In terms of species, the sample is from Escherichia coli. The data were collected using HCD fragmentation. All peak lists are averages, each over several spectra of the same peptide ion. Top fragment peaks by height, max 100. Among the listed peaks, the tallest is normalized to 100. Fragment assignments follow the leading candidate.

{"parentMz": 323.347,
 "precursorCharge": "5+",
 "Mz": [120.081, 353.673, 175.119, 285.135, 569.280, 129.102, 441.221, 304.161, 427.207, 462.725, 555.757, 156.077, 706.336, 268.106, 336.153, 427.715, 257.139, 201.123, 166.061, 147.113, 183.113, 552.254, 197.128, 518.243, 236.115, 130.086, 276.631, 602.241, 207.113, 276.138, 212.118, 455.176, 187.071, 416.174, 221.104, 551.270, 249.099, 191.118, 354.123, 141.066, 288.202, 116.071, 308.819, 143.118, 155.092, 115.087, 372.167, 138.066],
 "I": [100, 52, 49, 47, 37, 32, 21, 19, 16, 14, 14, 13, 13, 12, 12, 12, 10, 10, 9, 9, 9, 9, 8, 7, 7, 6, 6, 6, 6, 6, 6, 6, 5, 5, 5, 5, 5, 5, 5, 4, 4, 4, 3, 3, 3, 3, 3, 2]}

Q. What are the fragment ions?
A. 120.081 -> imm. F | 175.119 -> y1 | 187.071 -> GE internal | 207.113 -> a2 | 236.115 -> y5+++ | 257.139 -> FH-CO internal | 276.138 -> y4-H2O++ | 276.631 -> y4-NH3++ | 285.135 -> FH internal | 304.161 -> y2 | 308.819 -> y7+++ | 353.673 -> y5++ | 372.167 -> b3 | 416.174 -> FHM internal | 427.207 -> y6++ | 427.715 -> y6++ M+1 | 441.221 -> y3 | 455.176 -> HMGE internal | 462.725 -> y7++ | 518.243 -> y8-H2O++ | 551.270 -> y4-H2O | 552.254 -> y4-NH3 | 555.757 -> y9++ | 569.280 -> y4 | 706.336 -> y5

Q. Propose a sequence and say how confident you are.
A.
  SFHMGEAFHQHER (prob. 0.99)